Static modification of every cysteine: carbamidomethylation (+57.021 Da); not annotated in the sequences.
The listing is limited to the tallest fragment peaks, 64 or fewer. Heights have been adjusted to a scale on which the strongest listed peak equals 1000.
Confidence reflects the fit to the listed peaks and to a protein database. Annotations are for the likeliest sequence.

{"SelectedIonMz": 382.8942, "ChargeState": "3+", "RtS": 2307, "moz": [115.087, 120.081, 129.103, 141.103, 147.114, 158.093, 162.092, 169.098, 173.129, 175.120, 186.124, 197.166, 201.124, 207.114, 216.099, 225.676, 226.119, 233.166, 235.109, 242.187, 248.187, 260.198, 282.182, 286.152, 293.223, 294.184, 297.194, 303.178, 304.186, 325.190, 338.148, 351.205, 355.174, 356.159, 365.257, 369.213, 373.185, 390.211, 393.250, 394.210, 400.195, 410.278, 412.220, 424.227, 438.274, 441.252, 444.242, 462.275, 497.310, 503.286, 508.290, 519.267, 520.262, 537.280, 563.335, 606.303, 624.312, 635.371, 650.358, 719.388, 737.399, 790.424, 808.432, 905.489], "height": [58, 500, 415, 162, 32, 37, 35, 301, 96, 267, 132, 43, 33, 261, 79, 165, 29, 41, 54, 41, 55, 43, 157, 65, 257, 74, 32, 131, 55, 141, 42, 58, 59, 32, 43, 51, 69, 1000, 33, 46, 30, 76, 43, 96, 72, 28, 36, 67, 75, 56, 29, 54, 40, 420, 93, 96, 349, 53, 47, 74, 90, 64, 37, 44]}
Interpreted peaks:
175.12  y1 +R
303.18  y2 +Q
390.21  y3 +S
537.28  y4 +F
624.31  y5 +S
737.40  y6 +L
808.43  y7 +A
905.49  y8 +P
242.19  b2 +IK
410.28  b4 +PA
158.09  y1-NH3
286.15  y2-NH3
373.19  y3-NH3
519.27  y4-H2O
606.30  y5-H2O
719.39  y6-H2O
790.42  y7-H2O
444.24  y8-H2O++
508.29  y9-H2O++
393.25  b4-NH3
141.10  internal PA-CO
169.10  internal PA
173.13  internal LS-CO
201.12  internal LS
207.11  internal SF-CO
216.10  internal SQ
235.11  internal SF
282.18  internal PAL
297.19  internal KPA
369.21  internal PALS
120.08  imm(F)
Sequence: IKPALSFSQR, very strong
Mods: none | Chemical formula: C52H87N15O14 | Monoisotopic mass: 1145.6557 Da | Error: +4.4 ppm | Explained intensity: 65% | Source protein: Chymotrypsin-like protease CTRL-1 (CTRL, P40313) | Protein positions: 24-33 | Taxon: Homo sapiens | Observed mass: 1145.661 Da | Order not shown by the fragments: I1-K2

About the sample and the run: Species sampled: Homo sapiens. Dissociation method: HCD.